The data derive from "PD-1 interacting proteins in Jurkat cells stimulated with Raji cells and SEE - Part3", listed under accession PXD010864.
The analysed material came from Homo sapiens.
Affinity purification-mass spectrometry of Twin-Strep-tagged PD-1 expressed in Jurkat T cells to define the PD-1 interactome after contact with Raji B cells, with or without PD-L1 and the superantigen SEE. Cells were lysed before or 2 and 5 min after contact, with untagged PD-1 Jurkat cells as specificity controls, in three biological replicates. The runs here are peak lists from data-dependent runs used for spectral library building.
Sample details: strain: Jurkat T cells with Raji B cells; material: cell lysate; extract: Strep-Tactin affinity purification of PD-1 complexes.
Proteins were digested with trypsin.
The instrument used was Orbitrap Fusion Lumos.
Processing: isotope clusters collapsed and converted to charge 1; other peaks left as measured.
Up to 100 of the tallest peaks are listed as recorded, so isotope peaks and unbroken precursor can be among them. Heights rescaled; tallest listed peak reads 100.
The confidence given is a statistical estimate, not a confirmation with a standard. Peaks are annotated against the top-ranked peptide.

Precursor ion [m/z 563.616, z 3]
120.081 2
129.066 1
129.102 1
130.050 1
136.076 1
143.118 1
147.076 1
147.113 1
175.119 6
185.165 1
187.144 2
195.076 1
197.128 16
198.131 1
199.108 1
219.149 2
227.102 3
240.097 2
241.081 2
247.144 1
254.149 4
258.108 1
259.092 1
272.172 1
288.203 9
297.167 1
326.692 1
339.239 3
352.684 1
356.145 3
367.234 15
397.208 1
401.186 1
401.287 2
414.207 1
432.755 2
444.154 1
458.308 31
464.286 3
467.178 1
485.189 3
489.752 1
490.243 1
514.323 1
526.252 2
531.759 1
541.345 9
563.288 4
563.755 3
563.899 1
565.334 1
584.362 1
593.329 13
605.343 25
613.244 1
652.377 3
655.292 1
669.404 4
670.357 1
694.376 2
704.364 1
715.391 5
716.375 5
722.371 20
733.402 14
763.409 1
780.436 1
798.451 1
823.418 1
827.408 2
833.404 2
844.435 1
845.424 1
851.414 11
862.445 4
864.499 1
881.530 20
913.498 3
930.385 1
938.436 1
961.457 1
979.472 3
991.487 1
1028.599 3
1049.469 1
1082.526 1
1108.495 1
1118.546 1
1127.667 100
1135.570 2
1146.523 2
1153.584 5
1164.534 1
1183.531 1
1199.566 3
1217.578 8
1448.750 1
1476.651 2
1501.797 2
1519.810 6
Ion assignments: a1 at 143.118; y1 at 175.119; y2 at 288.203; PEE internal at 356.145; GIPE internal at 397.208; y3 at 401.287; y4 at 458.308; PEEE internal at 485.189; y5-CH4SO at 541.345; y5 at 605.343; PEEEQ internal at 613.244; y6-CH4SO at 669.404; y6-NH3 at 716.375; y6 at 733.402; y7-CH4SO at 798.451; y7-H2O at 844.435; y7-NH3 at 845.424; y7 at 862.445; b8-H2O at 938.436; y8 at 991.487; y10-CH4SO at 1153.584; y10-H2O at 1199.566; y10 at 1217.578
Best match: (cam)-IMGIPEEEQM(ox)GLLR (confidence 0.70)